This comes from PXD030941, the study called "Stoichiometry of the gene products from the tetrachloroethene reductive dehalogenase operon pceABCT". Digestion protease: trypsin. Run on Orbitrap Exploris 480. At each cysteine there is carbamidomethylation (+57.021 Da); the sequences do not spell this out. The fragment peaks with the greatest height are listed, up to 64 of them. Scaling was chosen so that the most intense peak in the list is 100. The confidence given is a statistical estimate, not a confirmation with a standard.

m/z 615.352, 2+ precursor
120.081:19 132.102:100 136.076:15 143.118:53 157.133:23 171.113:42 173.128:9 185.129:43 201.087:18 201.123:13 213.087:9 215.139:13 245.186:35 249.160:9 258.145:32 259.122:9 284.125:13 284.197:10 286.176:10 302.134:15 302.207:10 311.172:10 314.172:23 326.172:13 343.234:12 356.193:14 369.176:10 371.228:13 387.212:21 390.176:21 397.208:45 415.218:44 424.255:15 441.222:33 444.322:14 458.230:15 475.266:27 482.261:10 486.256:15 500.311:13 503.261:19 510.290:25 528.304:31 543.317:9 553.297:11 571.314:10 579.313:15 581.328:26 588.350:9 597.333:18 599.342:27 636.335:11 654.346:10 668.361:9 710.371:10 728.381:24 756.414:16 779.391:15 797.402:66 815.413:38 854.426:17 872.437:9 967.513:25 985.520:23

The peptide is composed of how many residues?
It contains 12 residues.

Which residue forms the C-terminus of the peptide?
Leucine or isoleucine (L/I)

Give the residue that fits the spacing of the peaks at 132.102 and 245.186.
The residue matching the gap of 113.084 is leucine or isoleucine (L/I), residue mass 113.084.

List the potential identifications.
LAETLAESLGLL, 0.99

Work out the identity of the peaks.
132.102 → y1
245.186 → y2
302.207 → y3
185.129 → b2
314.172 → b3
415.218 → b4
528.304 → b5
599.342 → b6
728.381 → b7
815.413 → b8
985.520 → b10
284.197 → y3-H2O
397.208 → b4-H2O
510.290 → b5-H2O
581.328 → b6-H2O
710.371 → b7-H2O
797.402 → b8-H2O
967.513 → b10-H2O
157.133 → a2
286.176 → a3
500.311 → a5
143.118 → internal LG-CO
171.113 → internal LG
173.128 → internal SL-CO
201.087 → internal AE
201.123 → internal SL
215.139 → internal TL
258.145 → internal SLG
284.125 → internal AET-H2O
302.134 → internal AET
371.228 → internal SLGL

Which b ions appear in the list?
b2, b3, b4, b5, b6, b7, b8 and b10.

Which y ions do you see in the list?
y1, y2 and y3.